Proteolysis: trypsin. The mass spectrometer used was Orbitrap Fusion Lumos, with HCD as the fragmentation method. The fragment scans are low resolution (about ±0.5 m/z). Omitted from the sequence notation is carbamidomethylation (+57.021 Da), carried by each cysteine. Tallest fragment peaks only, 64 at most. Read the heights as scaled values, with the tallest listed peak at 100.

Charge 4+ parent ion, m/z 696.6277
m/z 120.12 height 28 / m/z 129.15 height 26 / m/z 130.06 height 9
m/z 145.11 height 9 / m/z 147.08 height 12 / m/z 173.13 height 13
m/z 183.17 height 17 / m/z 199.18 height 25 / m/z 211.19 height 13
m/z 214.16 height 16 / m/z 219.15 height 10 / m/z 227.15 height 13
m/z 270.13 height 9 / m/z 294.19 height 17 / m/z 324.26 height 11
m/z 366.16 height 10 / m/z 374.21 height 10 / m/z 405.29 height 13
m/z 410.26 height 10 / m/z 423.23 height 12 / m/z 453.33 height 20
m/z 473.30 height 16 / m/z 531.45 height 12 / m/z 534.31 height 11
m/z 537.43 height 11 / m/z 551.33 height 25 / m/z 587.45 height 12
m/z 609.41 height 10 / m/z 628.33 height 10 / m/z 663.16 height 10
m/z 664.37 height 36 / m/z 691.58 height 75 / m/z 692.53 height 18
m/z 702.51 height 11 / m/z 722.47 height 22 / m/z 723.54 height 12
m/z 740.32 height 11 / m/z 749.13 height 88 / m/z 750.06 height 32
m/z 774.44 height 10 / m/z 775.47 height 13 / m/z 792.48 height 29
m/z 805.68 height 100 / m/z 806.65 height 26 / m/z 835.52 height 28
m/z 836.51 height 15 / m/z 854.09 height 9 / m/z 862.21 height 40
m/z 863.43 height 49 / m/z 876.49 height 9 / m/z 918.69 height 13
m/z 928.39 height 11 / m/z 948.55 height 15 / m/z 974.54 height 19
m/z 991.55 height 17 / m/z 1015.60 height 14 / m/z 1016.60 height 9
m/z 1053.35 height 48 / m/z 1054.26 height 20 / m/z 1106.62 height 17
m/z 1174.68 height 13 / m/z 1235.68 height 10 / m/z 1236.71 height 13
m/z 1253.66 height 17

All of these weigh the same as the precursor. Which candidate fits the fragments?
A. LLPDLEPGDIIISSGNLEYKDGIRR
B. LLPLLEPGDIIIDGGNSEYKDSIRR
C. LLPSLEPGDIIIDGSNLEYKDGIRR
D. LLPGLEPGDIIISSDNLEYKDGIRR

Option: B; peptide: LLPLLEPGDIIIDGGNSEYKDSIRR. Ion types: b and y; matched: 4 for A, 16 for B, 3 for C and 2 for D.

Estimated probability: 0.99
What each peak is:
199.18  a2
227.15  b2
324.26  b3
537.43  y14^3
628.33  y5-H2O
691.58  y12^2
749.13  y13^2
774.44  y6
805.68  y14^2
862.21  y15^2
918.69  y16^2
948.55  b9
1053.35  y19^2
1174.68  b11